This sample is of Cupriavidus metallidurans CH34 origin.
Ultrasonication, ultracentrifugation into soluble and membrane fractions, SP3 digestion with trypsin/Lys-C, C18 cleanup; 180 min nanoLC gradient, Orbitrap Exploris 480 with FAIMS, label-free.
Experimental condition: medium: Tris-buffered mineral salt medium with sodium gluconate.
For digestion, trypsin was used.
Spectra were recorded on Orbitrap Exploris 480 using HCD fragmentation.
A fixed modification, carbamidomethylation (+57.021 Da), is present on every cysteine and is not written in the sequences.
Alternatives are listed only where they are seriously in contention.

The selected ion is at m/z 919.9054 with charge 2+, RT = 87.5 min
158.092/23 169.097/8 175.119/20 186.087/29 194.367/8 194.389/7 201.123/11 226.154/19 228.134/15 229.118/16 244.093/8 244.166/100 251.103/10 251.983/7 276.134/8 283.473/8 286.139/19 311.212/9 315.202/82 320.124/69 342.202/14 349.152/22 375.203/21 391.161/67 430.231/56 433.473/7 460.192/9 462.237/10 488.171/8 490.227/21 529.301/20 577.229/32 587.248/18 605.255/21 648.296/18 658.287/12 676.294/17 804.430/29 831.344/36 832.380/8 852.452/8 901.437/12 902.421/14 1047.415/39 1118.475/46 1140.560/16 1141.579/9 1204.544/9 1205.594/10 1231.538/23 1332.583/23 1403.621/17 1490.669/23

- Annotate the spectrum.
  175.12 y1 +R, 831.34 y6, 1047.42 y8 +TD, 1118.48 y9 +A, 1231.54 y10 +L, 1332.58 y11 +T, 1403.62 y12 +A, 1490.67 y13 +S, 186.09 b2 +NA, 349.15 b3 +Y, 658.29 y11-NH3²⁺, 158.09 a2

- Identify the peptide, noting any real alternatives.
  NAYSATLATDYFCEGR
Est. probability: 99%

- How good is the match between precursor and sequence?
  Compared with the calculated m/z (919.9043), the error amounts to +1.2 ppm.